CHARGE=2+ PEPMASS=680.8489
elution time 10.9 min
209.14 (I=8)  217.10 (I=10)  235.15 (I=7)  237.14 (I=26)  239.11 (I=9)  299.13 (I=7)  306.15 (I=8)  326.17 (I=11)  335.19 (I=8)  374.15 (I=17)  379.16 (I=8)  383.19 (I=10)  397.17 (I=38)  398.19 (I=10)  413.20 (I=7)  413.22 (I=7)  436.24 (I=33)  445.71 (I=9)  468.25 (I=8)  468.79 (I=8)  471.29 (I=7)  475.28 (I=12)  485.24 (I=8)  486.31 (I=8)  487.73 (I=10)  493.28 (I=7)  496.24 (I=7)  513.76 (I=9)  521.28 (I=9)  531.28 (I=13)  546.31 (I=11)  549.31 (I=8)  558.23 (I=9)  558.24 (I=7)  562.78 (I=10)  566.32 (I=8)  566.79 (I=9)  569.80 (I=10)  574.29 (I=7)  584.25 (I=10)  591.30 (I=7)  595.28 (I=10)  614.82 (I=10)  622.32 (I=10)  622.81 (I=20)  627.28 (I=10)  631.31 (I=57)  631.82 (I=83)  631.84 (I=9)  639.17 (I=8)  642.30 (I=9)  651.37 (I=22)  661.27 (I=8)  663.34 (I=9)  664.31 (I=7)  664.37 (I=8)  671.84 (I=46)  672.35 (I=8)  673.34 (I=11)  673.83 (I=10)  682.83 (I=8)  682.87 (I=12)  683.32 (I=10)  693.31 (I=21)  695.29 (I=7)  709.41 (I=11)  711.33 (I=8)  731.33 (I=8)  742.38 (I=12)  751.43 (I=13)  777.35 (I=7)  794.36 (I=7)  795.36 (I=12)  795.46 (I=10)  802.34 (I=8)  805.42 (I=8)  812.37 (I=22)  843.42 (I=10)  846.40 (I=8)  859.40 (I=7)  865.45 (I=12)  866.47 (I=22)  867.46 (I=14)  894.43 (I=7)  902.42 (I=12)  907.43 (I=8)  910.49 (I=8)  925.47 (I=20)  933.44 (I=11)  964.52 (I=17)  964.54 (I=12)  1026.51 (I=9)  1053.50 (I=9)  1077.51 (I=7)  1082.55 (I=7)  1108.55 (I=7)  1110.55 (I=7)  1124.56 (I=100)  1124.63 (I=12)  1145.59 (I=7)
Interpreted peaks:
335.19 y3 +STK
436.24 y4 +T
549.31 y5 +I
751.43 y7 +TT
865.45 y8 +N
964.54 y9 +V
1124.56 y10 +C[+57.0215]
562.78 y10^2+
631.31 y11^2+ +H
237.14 b2 +VH
397.17 b3 +C[+57.0215]
496.24 b4 +V
711.33 b6 +NT
812.37 b7 +T
925.47 b8 +I
1026.51 b9 +T
513.76 b9^2+
622.32 y11-H2O^2+
622.81 y11-NH3^2+
379.16 b3-H2O
693.31 b6-H2O
794.36 b7-H2O
795.36 b7-NH3
907.43 b8-H2O
209.14 a2
671.84 prec-H2O^2+
374.15 int C[+57.0215]VN
631.82 y11^2+ isotope
Best candidate: VHC[+57.0215]VNTTITSTK (very strong, 99%)
PTMs: carbamidomethylation on C3
Share of listed intensity explained: 48%
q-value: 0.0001

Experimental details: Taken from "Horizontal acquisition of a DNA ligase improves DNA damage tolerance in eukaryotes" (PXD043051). The biological source of the sample is Adineta vaga. The proteins were cleaved with trypsin. The measurements were made on timsTOF Pro.